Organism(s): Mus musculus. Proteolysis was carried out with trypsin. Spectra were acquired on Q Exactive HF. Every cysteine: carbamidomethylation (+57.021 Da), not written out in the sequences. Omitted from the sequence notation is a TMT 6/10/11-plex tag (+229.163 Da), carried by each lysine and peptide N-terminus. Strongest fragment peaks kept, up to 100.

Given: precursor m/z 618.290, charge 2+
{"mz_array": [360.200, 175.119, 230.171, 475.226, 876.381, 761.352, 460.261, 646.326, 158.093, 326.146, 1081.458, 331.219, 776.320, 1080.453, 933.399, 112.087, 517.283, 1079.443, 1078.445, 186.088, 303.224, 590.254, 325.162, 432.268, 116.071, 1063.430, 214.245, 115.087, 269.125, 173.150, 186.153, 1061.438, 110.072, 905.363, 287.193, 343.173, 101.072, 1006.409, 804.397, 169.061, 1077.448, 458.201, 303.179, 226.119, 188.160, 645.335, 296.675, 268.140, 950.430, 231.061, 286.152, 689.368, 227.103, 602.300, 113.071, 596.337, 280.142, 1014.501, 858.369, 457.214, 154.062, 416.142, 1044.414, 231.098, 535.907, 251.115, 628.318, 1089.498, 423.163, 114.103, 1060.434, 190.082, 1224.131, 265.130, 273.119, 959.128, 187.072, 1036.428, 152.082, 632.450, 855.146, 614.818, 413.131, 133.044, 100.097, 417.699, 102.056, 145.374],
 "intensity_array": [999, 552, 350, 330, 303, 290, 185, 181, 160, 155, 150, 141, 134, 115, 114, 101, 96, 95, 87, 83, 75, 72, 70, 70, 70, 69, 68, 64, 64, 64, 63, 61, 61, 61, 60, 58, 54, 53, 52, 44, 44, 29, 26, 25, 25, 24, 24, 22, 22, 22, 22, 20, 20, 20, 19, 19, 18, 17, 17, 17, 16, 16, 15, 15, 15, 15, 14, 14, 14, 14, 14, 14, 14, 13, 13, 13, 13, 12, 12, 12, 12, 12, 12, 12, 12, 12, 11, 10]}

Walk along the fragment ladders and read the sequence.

Precursor at m/z 618.290 and 2+, hence neutral mass 1234.565 Da.

y-ion series, C-terminus onward, starting at 19.018 (water plus a proton):
y1 175.119: +156.101 = R
y2 303.179: +128.060 = Q
y3 360.200: +57.021 = G
y4 475.226: +115.026 = D
y5 590.254: +115.028 = D
y? 776.320: +186.066 = a gap that fits W, or A + D, or E + G (order open)
y? 905.363: +129.043 = E
Last y -> MH+ (whole peptide): 330.21 = T with the terminal +229.16

The b-ion series, read from the N-terminus, with a start of 1.007 (one proton):
b1 331.219: +330.212 = T with the terminal +229.16
b2 460.261: +129.042 = E
b3 517.283: +57.022 = G
b4 646.326: +129.043 = E
b5 761.352: +115.026 = D
b6 876.381: +115.029 = D
b7 933.399: +57.018 = G
How far from the last b ion to MH+ minus water? 284.16 = a gap that fits Q + R (order open)

The peptide in the match is TEGEDDGQR, at 1234.563 Da by calculation.

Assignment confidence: 99%
Marked peaks:
y3: 360.200
y1: 175.119
intact tag: 230.171
y4: 475.226
b6: 876.381
b5: 761.352
b2: 460.261
b4: 646.326
y1-NH3: 158.093
b1: 331.219
y7: 776.320
b7: 933.399
imm. R-NH3: 112.087
b3: 517.283
internal GQ: 186.088
a1: 303.224
y5: 590.254
a2: 432.268
y8: 905.363
y3-NH3: 343.173
imm. Q: 101.072
internal EG-H2O: 169.061
y4-NH3: 458.201
y2: 303.179
internal DD: 231.061
y2-NH3: 286.152
b6-H2O: 858.369
y4-H2O: 457.214
internal DDGQ: 416.142
b4-H2O: 628.318
internal EG: 187.072
imm. E: 102.056